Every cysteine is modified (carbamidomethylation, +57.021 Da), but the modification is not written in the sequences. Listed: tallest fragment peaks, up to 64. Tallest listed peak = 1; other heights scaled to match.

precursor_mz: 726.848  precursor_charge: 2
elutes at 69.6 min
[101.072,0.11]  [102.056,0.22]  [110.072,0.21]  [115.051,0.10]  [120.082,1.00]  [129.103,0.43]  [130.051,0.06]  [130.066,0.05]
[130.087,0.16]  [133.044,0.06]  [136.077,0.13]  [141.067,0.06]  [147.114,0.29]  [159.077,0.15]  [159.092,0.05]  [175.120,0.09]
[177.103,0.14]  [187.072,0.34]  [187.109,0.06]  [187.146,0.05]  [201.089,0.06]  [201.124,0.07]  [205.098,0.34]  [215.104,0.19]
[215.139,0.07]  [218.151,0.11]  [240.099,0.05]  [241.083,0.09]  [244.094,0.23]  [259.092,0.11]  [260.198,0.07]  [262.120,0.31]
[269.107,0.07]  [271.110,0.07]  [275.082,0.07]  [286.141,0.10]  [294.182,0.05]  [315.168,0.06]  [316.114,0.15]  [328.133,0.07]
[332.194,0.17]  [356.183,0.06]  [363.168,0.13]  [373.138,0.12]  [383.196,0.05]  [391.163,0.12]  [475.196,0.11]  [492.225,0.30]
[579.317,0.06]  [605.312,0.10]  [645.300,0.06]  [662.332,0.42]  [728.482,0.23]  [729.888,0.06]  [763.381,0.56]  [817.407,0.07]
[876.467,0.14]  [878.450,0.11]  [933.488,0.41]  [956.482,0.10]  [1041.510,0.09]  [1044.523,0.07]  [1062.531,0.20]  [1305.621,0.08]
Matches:
- FGGEEGLTGLCNAK, probability 99%
Mods: only the fixed ones
Chemical formula: C61H97N17O22S
Calculated mass: 1451.6715 Da
Explained intensity: 76%
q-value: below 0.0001
Source protein: Meiotic recombination directing protein (MSC7, A0A1D8PHY1)
Taxon: Candida albicans
Measured neutral mass: 1451.681 Da
Explained peaks: immonium E = 102.056, internal GG = 115.051, immonium F = 120.082, y1-H2O+ = 129.103, y1-NH3+ = 130.087, immonium C(cam) = 133.044, internal TG-H2O = 141.067, y1+ = 147.114, internal TG = 159.077, a2+ = 177.103, internal GE = 187.072, internal LT-CO = 187.146, y2-NH3+ = 201.124, b2+ = 205.098, internal LT = 215.139, y2+ = 218.151, internal EE-H2O = 241.083, internal GGE = 244.094, internal EE = 259.092, b3+ = 262.120, internal CN = 275.082, y3-NH3+ = 315.168, internal GEE = 316.114, y3+ = 332.194, a4+ = 363.168, internal GGEE = 373.138, b4+ = 391.163, y4-NH3+ = 475.196, y4+ = 492.225, y5+ = 605.312, y6-NH3+ = 645.300, y6+ = 662.332, y7+ = 763.381, y8+ = 876.467, y9+ = 933.488, y10-H2O+ = 1044.523, y10+ = 1062.531, y13+ = 1305.621

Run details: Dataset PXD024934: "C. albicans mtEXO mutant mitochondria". The sample under study is from Candida albicans. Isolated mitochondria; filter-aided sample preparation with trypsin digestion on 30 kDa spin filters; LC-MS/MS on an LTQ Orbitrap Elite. Recorded for this sample: material: isolated mitochondria; extract: FASP trypsin digest. The digest was prepared with trypsin. Mass spectrometer LTQ Orbitrap Elite, fragmentation HCD.